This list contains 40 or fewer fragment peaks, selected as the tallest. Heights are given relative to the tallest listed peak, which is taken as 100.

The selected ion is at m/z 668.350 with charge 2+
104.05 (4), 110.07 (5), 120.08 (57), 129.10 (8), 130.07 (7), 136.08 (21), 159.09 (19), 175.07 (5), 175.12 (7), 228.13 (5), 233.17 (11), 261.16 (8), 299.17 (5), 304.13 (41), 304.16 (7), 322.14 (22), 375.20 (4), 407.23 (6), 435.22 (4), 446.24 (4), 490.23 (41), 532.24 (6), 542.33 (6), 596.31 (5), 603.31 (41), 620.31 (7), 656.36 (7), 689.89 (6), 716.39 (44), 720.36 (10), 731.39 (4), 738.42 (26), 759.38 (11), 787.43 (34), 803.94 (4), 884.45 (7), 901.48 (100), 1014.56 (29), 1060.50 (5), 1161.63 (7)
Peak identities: y1 175.12, y2 304.16, y4 490.23, y5 603.31, y6 716.39, y7 787.43, y8 901.48, y9 1014.56, y10 1161.63, b2 175.07, b3 322.14, b4 435.22, b6 620.31, y8-17 884.45, b3-18 304.13, b5-17 532.24, a4 407.23, internal IN 228.13, internal FI-28 233.17, internal FI 261.16, internal INA 299.17, internal FIN 375.20, immonium F 120.08
Top hit: SSFINALIGEER (confidence 99%)
PTMs: none; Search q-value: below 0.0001; Source protein: GTPase Der (der, F0RBS3); Taxon: Cellulophaga lytica; Order not fixed by the main ion series: G9-E10

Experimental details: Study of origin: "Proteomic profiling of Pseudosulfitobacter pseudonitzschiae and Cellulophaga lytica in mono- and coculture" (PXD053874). The study's record names Cellulophaga lytica and Pseudosulfitobacter pseudonitzschiae. The sample: material: cells from agar colonies; medium: RMAR agar (1.2% agar). Digested with trypsin. Data were collected with HCD fragmentation on Orbitrap Exploris 480.